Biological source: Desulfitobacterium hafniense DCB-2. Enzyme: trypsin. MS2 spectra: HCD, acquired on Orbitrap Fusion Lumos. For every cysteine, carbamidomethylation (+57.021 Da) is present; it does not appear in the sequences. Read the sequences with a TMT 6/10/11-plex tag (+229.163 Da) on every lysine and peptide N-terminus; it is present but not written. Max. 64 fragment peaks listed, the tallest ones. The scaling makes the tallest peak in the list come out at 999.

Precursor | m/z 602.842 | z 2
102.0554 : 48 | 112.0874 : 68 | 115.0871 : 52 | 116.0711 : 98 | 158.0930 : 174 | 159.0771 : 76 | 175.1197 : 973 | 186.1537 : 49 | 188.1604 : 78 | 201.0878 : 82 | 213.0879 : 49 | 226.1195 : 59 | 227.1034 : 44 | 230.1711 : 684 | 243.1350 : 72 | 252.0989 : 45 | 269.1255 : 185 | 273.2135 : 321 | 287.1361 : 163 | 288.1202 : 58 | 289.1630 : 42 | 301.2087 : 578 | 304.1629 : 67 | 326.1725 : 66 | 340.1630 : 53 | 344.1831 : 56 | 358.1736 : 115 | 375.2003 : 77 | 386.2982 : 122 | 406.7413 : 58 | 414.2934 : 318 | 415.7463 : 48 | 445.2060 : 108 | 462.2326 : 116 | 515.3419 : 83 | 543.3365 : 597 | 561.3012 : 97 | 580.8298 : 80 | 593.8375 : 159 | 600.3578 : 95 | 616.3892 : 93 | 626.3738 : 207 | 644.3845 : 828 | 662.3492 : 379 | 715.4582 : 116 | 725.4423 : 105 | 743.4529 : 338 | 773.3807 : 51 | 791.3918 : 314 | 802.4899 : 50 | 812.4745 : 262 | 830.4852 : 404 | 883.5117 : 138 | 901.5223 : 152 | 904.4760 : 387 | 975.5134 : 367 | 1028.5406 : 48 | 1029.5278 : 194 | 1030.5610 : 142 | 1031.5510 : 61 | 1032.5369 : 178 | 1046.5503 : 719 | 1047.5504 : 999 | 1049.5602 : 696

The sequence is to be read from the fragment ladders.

With a charge of 2+, the precursor at m/z 602.842 amounts to 1203.669 Da as a neutral molecule.

Stepping through the y ions from the C-terminus, beginning from water plus a proton (19.018):
y1 175.1197: +156.1019 = R
y2 304.1629: +129.0432 = E
y3 375.2003: +71.0374 = A
y4 462.2326: +87.0323 = S
y5 561.3012: +99.0686 = V
y6 662.3492: +101.0480 = T
y7 791.3918: +129.0426 = E
y8 904.4760: +113.0842 = L/I
Gap between the last y ion and the whole peptide (MH+): 300.20 = A with the terminal +229.16

Stepping through the b ions from the N-terminus, beginning from a proton (1.007):
b1 301.2087: +300.2014 = A with the terminal +229.16
b2 414.2934: +113.0847 = L/I
b3 543.3365: +129.0431 = E
b4 644.3845: +101.0480 = T
b5 743.4529: +99.0684 = V
b6 830.4852: +87.0323 = S
b7 901.5223: +71.0371 = A
b8 1030.5610: +129.0387 = E
What is left from the last b ion to MH+ less water: 156.11 = R

The matching sequence is AIETVSAER, which has a calculated mass of 1203.666 Da. Telling L from I takes more than these masses.

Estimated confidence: 0.99
Fragment annotation: 102.0554 -> imm. E; 112.0874 -> imm. R-NH3; 158.0930 -> y1-NH3; 159.0771 -> int(SA); 175.1197 -> y1; 201.0878 -> int(AE); 230.1711 -> whole tag; 243.1350 -> int(IE); 273.2135 -> a1; 287.1361 -> y2-NH3; 288.1202 -> int(SAE); 301.2087 -> b1; 304.1629 -> y2; 326.1725 -> int(IET-H2O); 344.1831 -> int(IET); 358.1736 -> y3-NH3; 375.2003 -> y3; 386.2982 -> a2; 414.2934 -> b2; 445.2060 -> y4-NH3; 462.2326 -> y4; 515.3419 -> a3; 543.3365 -> b3; 561.3012 -> y5; 593.8375 -> prec-H2O^2; 616.3892 -> a4; 626.3738 -> b4-H2O; 644.3845 -> b4; 662.3492 -> y6; 715.4582 -> a5; 725.4423 -> b5-H2O; 743.4529 -> b5; 773.3807 -> y7-H2O; 791.3918 -> y7; 802.4899 -> a6; 812.4745 -> b6-H2O; 830.4852 -> b6; 883.5117 -> b7-H2O; 901.5223 -> b7; 904.4760 -> y8; 1030.5610 -> b8